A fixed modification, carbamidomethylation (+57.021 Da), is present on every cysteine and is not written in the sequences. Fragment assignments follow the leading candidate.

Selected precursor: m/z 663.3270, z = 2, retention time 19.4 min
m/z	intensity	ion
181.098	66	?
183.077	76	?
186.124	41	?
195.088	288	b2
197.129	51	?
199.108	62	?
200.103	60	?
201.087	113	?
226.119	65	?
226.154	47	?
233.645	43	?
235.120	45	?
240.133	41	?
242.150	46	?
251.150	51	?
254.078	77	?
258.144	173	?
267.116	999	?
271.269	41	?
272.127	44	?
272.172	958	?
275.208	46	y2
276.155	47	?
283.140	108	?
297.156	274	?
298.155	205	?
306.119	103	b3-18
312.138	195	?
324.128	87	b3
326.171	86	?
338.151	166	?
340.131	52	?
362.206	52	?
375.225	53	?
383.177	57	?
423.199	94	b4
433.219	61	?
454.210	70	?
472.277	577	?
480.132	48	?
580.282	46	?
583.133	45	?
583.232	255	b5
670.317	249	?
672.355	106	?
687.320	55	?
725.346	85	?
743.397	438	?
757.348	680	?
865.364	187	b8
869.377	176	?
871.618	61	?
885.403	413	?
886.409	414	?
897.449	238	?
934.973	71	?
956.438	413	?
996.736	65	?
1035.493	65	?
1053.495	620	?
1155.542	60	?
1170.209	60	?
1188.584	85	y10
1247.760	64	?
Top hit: HGEVCPANWKK [0.90]
Chemical formula: C58H88N18O16S
Error: +3.6 ppm
Explained intensity: 11%
Backbone bonds with an ion: 7 of 10

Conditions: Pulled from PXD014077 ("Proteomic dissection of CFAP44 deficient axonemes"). The analysed material came from Leishmania mexicana MHOM/GT/2001/U1103. Protease for the digest: trypsin. Instrument and fragmentation method: Q Exactive, HCD.